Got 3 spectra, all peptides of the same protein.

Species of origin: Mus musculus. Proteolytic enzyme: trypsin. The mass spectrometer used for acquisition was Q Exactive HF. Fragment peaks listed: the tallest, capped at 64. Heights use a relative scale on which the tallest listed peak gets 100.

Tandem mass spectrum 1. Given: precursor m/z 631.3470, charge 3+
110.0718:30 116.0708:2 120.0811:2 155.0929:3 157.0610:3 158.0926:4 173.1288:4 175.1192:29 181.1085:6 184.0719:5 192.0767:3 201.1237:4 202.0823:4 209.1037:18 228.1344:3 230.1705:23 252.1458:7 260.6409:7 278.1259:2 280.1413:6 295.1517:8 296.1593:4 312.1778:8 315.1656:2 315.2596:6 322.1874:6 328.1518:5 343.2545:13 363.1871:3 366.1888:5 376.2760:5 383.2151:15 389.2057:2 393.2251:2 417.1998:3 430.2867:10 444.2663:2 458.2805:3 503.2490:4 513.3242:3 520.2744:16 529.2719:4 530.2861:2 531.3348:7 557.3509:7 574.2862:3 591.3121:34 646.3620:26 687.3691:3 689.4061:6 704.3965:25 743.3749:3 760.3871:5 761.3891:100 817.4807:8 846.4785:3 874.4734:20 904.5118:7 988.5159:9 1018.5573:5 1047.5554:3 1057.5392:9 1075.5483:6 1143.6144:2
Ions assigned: y1 +R at 175.1192, y2 +H at 312.1778, y3 +A at 383.2151, y4 +H at 520.2744, y4++ at 260.6409, y5 +A at 591.3121, y5++ at 296.1593, y6 +I at 704.3965, y7 +L at 817.4807, y8 +S at 904.5118, y9 +N at 1018.5573, b1 +(+229.16)-L at 343.2545, b2 +S at 430.2867, b3 +T at 531.3348, b4 +D at 646.3620, b5 +D at 761.3891, b6 +L at 874.4734, b7 +N at 988.5159, b8 +S at 1075.5483, y1-NH3 at 158.0926, y2-NH3 at 295.1517, y3-NH3 at 366.1888, y4-NH3 at 503.2490, y5-NH3 at 574.2862, y6-NH3 at 687.3691, b3-H2O at 513.3242, b5-H2O at 743.3749, b8-H2O at 1057.5392, a1 at 315.2596, a6 at 846.4785, a8 at 1047.5554, internal-SL-CO at 173.1288, internal-AH-CO at 181.1085, internal-NS-H2O at 184.0719, internal-SL at 201.1237, internal-NS at 202.0823, internal-AH at 209.1037, internal-LN at 228.1344, internal-AHA at 280.1413, internal-LNS at 315.1656, internal-IAH at 322.1874, internal-IAHA at 393.2251, internal-AHAH at 417.1998, imm. H at 110.0718, intact tag at 230.1705
Plausible peptides: {"(+229.16)-LSTDDLNSLIAHAHR": "firm, 99%"}

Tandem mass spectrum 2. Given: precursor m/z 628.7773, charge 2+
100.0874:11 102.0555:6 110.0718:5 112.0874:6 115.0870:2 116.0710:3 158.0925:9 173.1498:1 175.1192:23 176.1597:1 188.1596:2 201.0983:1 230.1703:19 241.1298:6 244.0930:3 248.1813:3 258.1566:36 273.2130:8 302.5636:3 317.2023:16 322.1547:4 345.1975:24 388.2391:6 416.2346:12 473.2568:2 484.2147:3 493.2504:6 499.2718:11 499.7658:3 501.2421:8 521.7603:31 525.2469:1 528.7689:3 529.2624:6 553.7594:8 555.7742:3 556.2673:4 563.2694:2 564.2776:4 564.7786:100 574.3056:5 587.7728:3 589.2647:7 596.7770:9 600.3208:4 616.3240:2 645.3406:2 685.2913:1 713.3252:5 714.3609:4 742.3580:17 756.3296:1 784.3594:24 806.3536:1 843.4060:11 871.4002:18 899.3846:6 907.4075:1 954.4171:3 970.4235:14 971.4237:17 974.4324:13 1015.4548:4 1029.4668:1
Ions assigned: y1 +R at 175.1192, y2 +M(+15.99) at 322.1547, b1 +(+229.16)-D at 345.1975, b2 +A at 416.2346, b3 +M(+15.99) at 563.2694, b5 +EN at 806.3536, y1-NH3 at 158.0925, y2-CH4SO at 258.1566, y4-CH4SO at 501.2421, b3-CH4SO at 499.2718, b5-CH4SO at 742.3580, b6-CH4SO at 871.4002, a1 at 317.2023, a2 at 388.2391, parent-CH4SO++ at 596.7770, imm. E at 102.0555, imm. R-NH3 at 112.0874, intact tag at 230.1703
Plausible peptides: {"(+229.16)-DAM(+15.99)ENEM(+15.99)R": "firm, 99%"}

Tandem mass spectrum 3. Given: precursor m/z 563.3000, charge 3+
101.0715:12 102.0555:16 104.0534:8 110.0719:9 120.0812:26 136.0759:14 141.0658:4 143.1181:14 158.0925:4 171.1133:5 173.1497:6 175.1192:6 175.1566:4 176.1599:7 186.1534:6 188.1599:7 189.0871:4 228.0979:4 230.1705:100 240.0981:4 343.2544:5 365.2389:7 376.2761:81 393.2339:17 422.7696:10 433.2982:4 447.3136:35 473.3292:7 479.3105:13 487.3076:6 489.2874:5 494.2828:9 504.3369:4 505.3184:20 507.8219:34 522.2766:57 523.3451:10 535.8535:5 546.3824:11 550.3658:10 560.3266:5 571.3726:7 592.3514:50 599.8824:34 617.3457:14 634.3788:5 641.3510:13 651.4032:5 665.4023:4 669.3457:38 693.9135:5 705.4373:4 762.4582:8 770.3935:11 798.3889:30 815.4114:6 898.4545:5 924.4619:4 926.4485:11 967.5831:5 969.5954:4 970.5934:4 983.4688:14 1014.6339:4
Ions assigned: y1 +K(+229.16) at 376.2761, y2 +E at 505.3184, y3 +S at 592.3514, y4 +L at 705.4373, y5 +G at 762.4582, b1 +(+229.16)-Y at 393.2339, b2 +E at 522.2766, b3 +F at 669.3457, b4 +E at 798.3889, b5 +Q at 926.4485, b6 +G at 983.4688, y2-H2O at 487.3076, a1 at 365.2389, a2 at 494.2828, a3 at 641.3510, a4 at 770.3935, a5 at 898.4545, internal-GL-CO at 143.1181, internal-GL at 171.1133, imm. Q at 101.0715, imm. E at 102.0555, imm. F at 120.0812, imm. Y at 136.0759, intact tag at 230.1705
Plausible peptides: {"(+229.16)-YEFEQGLSEK(+229.16)": "good, 90%"}

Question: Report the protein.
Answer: MICOS complex subunit Mic60 (Immt, Q8CAQ8).

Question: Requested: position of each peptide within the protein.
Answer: LSTDDLNSLIAHAHR (395-409), DAMENEMR (472-479), YEFEQGLSEK (506-515).

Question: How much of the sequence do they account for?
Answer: 33/757 residues (4%).